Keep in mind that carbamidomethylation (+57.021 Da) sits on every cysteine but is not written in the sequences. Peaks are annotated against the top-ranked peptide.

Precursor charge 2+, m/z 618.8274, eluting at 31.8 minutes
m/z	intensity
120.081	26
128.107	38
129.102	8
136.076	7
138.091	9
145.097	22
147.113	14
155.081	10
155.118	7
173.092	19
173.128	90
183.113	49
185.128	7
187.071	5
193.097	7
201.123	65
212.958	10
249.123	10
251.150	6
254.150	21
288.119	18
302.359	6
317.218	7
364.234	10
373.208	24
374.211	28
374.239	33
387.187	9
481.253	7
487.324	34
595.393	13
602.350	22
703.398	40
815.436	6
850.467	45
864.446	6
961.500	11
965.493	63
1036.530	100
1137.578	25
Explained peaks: 147.113 -> y1 +K; 317.218 -> y3 +GL; 374.239 -> y4 +G; 487.324 -> y5 +I; 602.350 -> y6 +D; 703.398 -> y7 +T; 850.467 -> y8 +F; 965.493 -> y9 +D; 1036.530 -> y10 +A; 1137.578 -> y11 +T; 201.123 -> b2 +VT; 387.187 -> b4 +AD; 129.102 -> y1-H2O; 183.113 -> b2-H2O; 254.150 -> b3-H2O; 173.128 -> a2; 145.097 -> int(TA-CO); 155.081 -> int(TA-H2O); 173.092 -> int(TA); 187.071 -> int(AD); 249.123 -> int(FT); 288.119 -> int(TAD); 120.081 -> Imm-F
Proposed sequence: VTADFTDIGGLK (confidence 99%)
Mods: none | Monoisotopic mass: 1235.6398 Da | Share of listed intensity explained: 78% | Cleavages seen: 10 of 11 | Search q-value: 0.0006 | From protein: Outer membrane lipid asymmetry maintenance protein MlaD (mlaD, A0A2S6F1U2) | Protein's organism: Legionella pneumophila | Neutral mass: 1235.640 Da | Order not shown by the fragments: G10-L11

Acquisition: Sample organism: Legionella pneumophila. The protease used was trypsin. Instrument = Q Exactive; fragmentation = HCD.